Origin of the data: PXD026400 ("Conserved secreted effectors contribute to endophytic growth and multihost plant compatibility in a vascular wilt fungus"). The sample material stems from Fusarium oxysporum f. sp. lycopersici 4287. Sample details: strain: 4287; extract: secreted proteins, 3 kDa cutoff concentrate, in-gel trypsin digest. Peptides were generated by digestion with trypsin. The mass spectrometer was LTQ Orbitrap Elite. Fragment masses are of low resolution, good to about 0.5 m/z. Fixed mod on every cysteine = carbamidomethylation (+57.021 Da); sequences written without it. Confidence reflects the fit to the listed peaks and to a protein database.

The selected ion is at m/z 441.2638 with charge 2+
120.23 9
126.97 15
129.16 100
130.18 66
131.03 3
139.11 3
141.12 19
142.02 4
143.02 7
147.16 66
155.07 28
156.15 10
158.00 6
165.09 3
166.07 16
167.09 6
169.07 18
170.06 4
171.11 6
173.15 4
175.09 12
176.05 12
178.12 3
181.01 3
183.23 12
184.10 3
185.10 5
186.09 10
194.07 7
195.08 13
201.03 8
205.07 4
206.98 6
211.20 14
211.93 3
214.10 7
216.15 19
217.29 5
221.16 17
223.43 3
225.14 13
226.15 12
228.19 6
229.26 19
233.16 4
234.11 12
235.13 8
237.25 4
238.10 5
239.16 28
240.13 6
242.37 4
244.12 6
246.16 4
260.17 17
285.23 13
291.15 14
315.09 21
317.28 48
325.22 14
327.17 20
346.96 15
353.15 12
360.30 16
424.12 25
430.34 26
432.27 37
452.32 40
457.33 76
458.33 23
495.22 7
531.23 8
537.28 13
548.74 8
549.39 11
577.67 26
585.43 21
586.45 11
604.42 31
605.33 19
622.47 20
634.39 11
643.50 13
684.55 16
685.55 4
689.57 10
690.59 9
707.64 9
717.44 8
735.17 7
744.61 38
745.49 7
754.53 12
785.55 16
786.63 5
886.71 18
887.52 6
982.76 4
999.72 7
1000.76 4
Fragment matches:
129.16,y1-H2O
147.16,y1
211.20,a2
221.16,b2-H2O
239.16,b2
260.17,y2
317.28,y3
325.22,a3
353.15,b3
430.34,y4
432.27,p-H2O^2
452.32,b4
604.42,b6-H2O
622.47,b6
643.50,y6
717.44,b7-H2O
744.61,y7
745.49,y7 isotope
ID: HTNVLGLK (almost certain, 99%)
Elemental formula: C39H68N12O11; Share of listed intensity explained: 36%; Backbone bonds with an ion: 7 of 7; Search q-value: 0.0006; Measured neutral mass: 880.513 Da; Residues the ladder does not order: none